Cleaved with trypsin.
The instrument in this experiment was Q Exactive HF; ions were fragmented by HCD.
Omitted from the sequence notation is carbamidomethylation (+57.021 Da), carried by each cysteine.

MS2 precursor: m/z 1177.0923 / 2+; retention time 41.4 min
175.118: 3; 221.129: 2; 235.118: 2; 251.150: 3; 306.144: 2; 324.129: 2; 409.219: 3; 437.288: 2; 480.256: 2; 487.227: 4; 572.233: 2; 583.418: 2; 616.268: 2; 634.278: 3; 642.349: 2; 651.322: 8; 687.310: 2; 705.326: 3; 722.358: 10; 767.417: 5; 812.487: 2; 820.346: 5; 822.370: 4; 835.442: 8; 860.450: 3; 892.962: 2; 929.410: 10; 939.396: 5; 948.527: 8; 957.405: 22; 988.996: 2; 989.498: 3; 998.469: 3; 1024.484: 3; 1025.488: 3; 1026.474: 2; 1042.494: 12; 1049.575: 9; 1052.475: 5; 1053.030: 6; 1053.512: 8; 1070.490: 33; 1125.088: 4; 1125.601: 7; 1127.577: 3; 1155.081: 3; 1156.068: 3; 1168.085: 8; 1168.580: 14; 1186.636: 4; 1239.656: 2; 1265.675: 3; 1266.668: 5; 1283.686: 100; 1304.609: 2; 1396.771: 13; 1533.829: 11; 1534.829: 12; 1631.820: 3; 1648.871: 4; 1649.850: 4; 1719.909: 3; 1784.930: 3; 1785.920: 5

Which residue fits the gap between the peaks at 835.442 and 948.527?
The residue matching the gap of 113.085 is leucine or isoleucine (L/I), residue mass 113.084.

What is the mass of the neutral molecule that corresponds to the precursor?
2352.170 Da, the result of (m/z minus 1.00728) times 2.

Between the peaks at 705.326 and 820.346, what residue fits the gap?
They sit 115.020 apart, and that matches aspartate (D) (residue mass 115.027).

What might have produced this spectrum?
{"AFGASAEADHLPHTLLAGNAFSR": "99%"}

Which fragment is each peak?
{"y1 +R": 175.12, "y3 +FS": 409.22, "y4 +A": 480.26, "y6 +GN": 651.32, "y7 +A": 722.36, "y8 +L": 835.44, "y9 +L": 948.53, "y10 +T": 1049.58, "y11 +H": 1186.64, "y12 +P": 1283.69, "y12++": 642.35, "y13 +L": 1396.77, "y14 +H": 1533.83, "y14++": 767.42, "y15 +D": 1648.87, "y16 +A": 1719.91, "y16++": 860.45, "b7": 634.28, "b8 +A": 705.33, "b9 +D": 820.35, "b10 +H": 957.41, "b11 +L": 1070.49, "b13 +PH": 1304.61, "b16 +TLL": 1631.82, "y12-H2O": 1265.68, "y12-NH3": 1266.67, "b6-H2O": 487.23, "b7-H2O": 616.27, "b8-H2O": 687.31, "b10-H2O": 939.40, "b11-H2O": 1052.48, "a10": 929.41, "a11": 1042.49, "p-H2O++": 1168.09, "p-NH3++": 1168.58, "internal PH": 235.12, "internal HL": 251.15, "internal AFS": 306.14, "internal ADH": 324.13, "y14 13C": 1534.83}

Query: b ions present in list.
b7, b8, b9, b10, b11, b13 and b16.

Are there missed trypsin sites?
Missed cleavages: none.

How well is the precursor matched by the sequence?
The theoretical value, m/z 1177.0878, yields a relative error of +3.8 ppm.

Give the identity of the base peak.
That's y12 at m/z 1283.686, in other words the last 12 residues (PHTLLAGNAFSR), charge 1+.